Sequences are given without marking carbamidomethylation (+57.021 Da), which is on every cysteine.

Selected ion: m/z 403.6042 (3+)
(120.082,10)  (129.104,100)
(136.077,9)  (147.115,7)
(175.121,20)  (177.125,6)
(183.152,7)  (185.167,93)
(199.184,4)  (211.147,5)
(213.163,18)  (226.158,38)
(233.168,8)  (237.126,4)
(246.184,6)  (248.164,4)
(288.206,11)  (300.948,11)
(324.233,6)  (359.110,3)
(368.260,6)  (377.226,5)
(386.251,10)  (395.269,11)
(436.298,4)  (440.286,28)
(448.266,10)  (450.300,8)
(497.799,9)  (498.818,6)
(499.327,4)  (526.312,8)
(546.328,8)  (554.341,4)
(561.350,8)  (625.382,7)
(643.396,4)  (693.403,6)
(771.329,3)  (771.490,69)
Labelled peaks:
147.115  y1 +K
246.184  y2 +V
377.226  y3 +M
448.266  y4 +A
561.350  y5 +I
771.490  y7 +PI
386.251  y7++
450.300  y8++ +K
213.163  b2 +VI
129.104  y1-H2O
211.147  b4-NH3++
185.167  a2
226.158  internal PK
324.233  internal PII
395.269  internal PIIA
436.298  internal IPKP
526.312  internal PIIAM
625.382  internal PIIAMV
Best hit: VIPKPIIAMVK
Estimated confidence: very strong
Other possibilities: none
Modified residues: none; Chemical formula: C58H105N13O12S; Intensity explained: 70%; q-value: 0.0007; Protein: 1,4-dihydroxy-2-naphthoyl-CoA synthase (menB, A0AAW9K414); Location: 105-115; Neutral mass: 1207.791 Da; Residues whose order the peaks leave open: V1-I2, P5-I6

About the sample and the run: Experimental condition: material: bacterial cells; medium: meat simulation medium; time: exponential growth phase. Protein digestion was performed with trypsin. MS2 spectra: HCD, acquired on Q Exactive HF-X.